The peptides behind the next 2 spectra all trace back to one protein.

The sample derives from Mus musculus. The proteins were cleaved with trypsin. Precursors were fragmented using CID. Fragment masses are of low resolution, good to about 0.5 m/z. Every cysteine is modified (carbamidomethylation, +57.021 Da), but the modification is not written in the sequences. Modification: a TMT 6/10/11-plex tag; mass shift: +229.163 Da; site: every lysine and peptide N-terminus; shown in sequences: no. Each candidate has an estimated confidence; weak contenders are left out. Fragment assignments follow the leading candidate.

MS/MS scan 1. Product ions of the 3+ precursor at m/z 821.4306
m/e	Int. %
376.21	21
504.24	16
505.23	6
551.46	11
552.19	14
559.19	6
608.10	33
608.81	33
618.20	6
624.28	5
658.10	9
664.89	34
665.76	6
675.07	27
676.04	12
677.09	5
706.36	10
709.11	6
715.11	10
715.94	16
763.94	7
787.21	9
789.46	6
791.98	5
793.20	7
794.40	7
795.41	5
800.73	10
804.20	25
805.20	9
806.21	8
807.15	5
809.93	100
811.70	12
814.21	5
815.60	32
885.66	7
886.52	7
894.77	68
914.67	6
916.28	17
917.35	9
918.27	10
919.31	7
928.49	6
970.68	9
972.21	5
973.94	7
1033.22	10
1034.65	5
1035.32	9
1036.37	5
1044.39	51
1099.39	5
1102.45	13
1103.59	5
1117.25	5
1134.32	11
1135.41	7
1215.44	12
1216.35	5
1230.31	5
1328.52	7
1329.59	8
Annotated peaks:
y1 +K: 376.21
y2 +Q: 504.24
y3 +N: 618.20
y4 +G: 675.07
y5 +E: 804.20
y6 +N: 918.27
y7 +D: 1033.22
y8 +T: 1134.32
y9++ +L: 624.28
b3 +DTL: 559.19
b5 +DI: 787.21
b6 +E: 916.28
b7 +W: 1102.45
b8 +L: 1215.44
b8++: 608.10
b9 +L: 1328.52
b9++: 664.89
b10++ +T: 715.11
b16++: 1044.39
y4-NH3: 658.10
b10-H2O++: 706.36
b15-H2O++: 970.68
y13++ or b13++: 894.77
precursor-H2O+++: 815.60
y2 isotope: 505.23
y4 isotope: 676.04
y5 isotope: 805.20
b6 isotope: 917.35
y6 isotope: 919.31
b7 isotope: 1103.59
y8 isotope: 1135.41
b8 isotope: 1216.35
Ranked matches:
- DTLDIEWLLTDNEGNQK (prob. 99%)

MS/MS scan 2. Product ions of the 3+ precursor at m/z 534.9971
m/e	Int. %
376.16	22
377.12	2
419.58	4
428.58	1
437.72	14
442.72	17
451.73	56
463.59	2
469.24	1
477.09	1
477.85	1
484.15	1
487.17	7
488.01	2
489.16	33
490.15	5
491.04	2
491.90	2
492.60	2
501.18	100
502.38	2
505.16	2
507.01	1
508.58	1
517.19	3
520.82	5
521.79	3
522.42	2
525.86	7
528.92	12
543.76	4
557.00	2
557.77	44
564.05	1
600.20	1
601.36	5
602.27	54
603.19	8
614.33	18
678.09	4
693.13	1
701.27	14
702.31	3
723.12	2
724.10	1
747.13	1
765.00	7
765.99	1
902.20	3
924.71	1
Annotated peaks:
y1 +K: 376.16
y2 +L: 489.16
y3 +I: 602.27
y4 +V: 701.27
y5++ +H: 419.58
b3 +YVW: 678.09
b4 +S: 765.00
b5 +H: 902.20
b5++: 451.73
b6++ +V: 501.18
b7++ +I: 557.77
b8++ +L: 614.33
b5-H2O++: 442.72
precursor-H2O+++: 528.92
y1 isotope: 377.12
y2 isotope: 490.15
y3 isotope: 603.19
y4 isotope: 702.31
b4 isotope: 765.99
Ranked matches:
- YVWSHVILK (prob. 99%)

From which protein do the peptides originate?
CXADR-like membrane protein (Clmp, Q8R373).

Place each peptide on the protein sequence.
DTLDIEWLLTDNEGNQK (44-60), YVWSHVILK (118-126).

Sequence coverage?
Coverage: 26 of 373 residues, 7%.